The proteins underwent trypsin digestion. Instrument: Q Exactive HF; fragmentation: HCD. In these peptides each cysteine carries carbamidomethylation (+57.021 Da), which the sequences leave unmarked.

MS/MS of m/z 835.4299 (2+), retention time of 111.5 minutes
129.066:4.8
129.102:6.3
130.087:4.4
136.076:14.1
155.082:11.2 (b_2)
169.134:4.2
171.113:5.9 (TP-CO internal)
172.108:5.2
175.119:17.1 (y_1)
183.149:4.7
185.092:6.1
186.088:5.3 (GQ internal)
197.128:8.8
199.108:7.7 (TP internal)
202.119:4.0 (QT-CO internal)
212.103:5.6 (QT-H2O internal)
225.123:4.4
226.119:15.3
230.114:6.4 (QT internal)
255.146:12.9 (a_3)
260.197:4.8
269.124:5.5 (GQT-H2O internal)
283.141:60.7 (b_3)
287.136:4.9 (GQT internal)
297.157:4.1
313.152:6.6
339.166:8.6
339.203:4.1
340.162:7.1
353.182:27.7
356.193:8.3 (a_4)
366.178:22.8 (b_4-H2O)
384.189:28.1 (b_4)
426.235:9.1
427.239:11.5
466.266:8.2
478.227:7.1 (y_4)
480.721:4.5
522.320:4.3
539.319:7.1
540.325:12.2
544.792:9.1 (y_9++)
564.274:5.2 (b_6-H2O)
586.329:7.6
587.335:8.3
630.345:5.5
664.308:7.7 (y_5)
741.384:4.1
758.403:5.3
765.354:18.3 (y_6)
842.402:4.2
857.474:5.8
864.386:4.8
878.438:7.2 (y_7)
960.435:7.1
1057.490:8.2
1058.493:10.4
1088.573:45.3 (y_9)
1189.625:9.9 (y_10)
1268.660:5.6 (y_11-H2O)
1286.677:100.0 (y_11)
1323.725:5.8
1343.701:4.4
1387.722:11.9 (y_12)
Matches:
1. PGQTPTPLITWTSDR | 99%
PTMs: none | Formula: C74H116N20O24 | Intensity explained: 61% | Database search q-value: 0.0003